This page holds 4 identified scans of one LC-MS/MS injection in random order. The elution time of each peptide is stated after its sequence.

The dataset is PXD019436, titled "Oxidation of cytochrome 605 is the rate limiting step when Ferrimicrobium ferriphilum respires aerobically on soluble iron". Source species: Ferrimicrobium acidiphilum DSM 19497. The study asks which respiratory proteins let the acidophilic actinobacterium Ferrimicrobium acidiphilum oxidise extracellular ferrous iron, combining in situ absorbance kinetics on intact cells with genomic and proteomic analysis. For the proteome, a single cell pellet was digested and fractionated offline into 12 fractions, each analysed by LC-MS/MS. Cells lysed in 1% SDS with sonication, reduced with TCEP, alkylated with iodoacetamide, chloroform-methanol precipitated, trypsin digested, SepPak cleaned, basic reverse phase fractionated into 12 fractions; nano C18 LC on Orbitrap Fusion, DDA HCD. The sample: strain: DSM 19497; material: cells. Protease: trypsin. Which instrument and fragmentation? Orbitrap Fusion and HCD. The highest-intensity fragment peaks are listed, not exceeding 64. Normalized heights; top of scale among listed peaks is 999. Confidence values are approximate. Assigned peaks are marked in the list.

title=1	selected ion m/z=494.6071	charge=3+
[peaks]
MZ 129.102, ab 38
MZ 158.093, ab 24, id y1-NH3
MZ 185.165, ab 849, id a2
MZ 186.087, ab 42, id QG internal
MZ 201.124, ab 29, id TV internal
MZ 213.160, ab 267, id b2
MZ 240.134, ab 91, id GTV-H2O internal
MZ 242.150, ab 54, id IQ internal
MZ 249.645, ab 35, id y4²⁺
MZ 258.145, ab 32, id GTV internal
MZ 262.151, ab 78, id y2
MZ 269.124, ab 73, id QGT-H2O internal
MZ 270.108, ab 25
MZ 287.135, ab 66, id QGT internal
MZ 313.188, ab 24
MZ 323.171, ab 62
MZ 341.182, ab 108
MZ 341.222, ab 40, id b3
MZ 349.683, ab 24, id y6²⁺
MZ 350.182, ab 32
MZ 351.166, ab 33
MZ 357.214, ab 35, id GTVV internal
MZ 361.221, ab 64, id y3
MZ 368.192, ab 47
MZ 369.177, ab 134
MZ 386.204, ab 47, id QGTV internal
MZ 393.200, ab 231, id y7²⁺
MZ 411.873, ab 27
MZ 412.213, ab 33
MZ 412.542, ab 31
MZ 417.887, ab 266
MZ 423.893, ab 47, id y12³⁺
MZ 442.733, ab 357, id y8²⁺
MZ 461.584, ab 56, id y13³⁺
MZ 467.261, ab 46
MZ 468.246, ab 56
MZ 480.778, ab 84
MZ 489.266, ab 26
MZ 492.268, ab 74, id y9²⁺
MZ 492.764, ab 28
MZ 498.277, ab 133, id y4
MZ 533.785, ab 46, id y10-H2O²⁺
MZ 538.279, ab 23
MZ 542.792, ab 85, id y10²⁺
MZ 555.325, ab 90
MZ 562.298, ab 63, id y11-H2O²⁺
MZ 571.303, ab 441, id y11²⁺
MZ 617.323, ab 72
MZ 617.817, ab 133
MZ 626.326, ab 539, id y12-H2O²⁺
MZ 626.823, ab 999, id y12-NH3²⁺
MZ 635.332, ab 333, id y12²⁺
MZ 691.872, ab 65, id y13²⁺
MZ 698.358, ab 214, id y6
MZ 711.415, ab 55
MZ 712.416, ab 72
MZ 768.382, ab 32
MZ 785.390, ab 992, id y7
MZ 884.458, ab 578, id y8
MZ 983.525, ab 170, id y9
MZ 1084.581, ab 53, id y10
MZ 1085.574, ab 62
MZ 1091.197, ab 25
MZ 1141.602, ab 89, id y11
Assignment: VIQGTVVSAEHVSR [confident]
Elution time: 21.3 minutes

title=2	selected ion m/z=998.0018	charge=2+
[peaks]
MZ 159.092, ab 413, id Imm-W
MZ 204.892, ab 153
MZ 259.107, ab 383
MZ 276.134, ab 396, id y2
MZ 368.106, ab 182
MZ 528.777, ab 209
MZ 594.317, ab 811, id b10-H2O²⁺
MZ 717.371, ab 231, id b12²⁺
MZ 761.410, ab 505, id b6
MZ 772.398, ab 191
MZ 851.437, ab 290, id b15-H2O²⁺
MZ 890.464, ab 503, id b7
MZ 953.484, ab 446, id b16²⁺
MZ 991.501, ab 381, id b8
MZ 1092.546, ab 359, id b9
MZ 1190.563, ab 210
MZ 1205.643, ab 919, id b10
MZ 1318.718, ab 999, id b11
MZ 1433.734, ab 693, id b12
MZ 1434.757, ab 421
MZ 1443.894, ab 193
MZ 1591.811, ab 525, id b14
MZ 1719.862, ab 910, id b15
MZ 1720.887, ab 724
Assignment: RLFNMVETTILDGTQWA [confident]
Elution time: 49.8 minutes

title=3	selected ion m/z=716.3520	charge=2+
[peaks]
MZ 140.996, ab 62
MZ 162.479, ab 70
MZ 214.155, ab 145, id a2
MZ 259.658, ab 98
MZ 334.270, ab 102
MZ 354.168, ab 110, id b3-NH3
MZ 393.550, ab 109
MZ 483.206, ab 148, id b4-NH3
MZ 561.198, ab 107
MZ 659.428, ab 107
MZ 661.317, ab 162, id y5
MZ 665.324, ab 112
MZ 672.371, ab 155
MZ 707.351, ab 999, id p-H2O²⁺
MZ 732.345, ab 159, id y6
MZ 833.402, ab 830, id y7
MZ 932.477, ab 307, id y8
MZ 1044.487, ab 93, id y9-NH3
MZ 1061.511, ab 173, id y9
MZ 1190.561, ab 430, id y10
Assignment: QLEEVTAQ[Deamidated]LDER [fairly confident]
Elution time: 32.5 minutes

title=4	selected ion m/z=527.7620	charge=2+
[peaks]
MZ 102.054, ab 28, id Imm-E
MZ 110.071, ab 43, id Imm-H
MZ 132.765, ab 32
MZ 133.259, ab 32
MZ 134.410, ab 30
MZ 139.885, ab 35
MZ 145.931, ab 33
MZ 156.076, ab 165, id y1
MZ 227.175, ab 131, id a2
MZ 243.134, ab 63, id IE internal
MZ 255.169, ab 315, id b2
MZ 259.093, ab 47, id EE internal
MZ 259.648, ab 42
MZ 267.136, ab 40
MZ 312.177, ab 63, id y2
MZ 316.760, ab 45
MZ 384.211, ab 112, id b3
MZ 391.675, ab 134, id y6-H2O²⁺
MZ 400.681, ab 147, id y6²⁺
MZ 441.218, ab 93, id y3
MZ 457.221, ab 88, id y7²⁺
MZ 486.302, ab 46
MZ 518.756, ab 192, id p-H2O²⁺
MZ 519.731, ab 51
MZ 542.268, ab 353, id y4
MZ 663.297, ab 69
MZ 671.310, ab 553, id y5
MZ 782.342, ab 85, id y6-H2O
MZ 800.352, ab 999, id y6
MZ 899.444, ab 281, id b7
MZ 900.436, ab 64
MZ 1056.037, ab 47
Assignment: [Formyl]-LIEETERH [fairly confident]
Elution time: 30.3 minutes